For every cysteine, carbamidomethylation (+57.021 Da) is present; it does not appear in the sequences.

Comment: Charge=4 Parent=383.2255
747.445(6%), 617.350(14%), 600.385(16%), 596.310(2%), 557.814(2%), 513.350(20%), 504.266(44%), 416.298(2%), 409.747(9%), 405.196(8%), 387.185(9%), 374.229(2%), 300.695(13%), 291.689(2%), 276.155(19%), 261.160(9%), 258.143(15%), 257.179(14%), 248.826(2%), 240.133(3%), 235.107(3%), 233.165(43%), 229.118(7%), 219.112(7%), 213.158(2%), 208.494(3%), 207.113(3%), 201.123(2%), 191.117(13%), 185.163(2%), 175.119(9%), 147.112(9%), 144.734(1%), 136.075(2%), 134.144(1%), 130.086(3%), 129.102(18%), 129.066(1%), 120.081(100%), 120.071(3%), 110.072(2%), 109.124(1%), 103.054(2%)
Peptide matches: {"LKEQNVAFSPLKR": "99%"}
PTMs: none; Chemical formula: C69H116N20O19; Monoisotopic mass: 1528.8726 Da; Precursor mass error: +0.2 ppm; Intensity explained: 53%; Bond coverage: 6 of 12; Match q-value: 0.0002; From protein: Dihydropyrimidine dehydrogenase [NADP(+)] (DPYD, Q12882); Protein positions: 897-909; Species: Homo sapiens
Identified fragments: immonium F 120.081, y1 175.119, internal-AF-CO 191.117, internal-FS-CO 207.113, internal-AF 219.112, internal-FS 235.107, internal-KE-H2O 240.133, y4 2+ 257.179, internal-KE 258.143, y5-H2O 2+ 291.689, y5 2+ 300.695, y6 2+ 374.229, y7 2+ 409.747, y3 416.298, y4 513.350, y5 600.385, y6 747.445

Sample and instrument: The biological material was derived from Homo sapiens. The sample: run type: fraction series; material: kidney cortex biopsy, pooled; fraction: gel slice 07. Digestion protease: trypsin. Spectra from Q Exactive HF.